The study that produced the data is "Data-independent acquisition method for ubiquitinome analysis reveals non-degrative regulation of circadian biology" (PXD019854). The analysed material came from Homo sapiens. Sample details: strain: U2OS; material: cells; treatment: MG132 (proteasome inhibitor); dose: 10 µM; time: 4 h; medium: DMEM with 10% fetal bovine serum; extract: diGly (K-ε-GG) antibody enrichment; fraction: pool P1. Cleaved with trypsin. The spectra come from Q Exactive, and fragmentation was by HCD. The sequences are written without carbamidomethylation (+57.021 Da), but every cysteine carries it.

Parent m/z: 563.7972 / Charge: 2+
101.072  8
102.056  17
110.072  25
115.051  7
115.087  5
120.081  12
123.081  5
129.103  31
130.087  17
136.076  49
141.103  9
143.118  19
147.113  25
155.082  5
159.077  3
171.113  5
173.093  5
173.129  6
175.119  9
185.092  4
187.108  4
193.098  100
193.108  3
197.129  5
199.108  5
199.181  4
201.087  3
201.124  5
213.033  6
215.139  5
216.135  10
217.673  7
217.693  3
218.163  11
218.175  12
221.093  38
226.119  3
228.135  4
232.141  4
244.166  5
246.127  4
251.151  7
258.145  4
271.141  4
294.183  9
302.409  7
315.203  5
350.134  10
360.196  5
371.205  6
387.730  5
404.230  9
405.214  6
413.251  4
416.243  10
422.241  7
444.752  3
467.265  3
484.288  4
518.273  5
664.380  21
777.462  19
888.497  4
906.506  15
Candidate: GYELK[+114.0429]QFK
Est. probability: 99%
Calculated monoisotopic mass: 1125.5819 Da
Precursor mass error: -1.8 ppm
Explained intensity: 61%
Bond coverage: 6 of 7
From protein: Cytoplasmic dynein 2 heavy chain 1 (DYNC2H1, Q8NCM8)
Protein positions: 2684-2691
Species: Homo sapiens
Measured neutral mass: 1125.580 Da
Order not fixed by the main ion series: G1-Y2
Fragment assignments: 193.098 [a2], 136.076 [imm(Y)], 221.093 [b2], 129.103 [y1-H2O], 147.113 [y1], 664.380 [y4], 777.462 [y5], 102.056 [imm(E)], 130.087 [y1-NH3], 906.506 [y6], 120.081 [imm(F)], 350.134 [b3], 294.183 [y2], 404.230 [y3-H2O], 101.072 [imm(Q)], 422.241 [y3], 405.214 [y3-NH3], 371.205 [K[+114.0429]Q internal], 518.273 [K[+114.0429]QF internal], 484.288 [LK[+114.0429]Q internal], 888.497 [y6-H2O], 444.752 [y6-H2O 2+]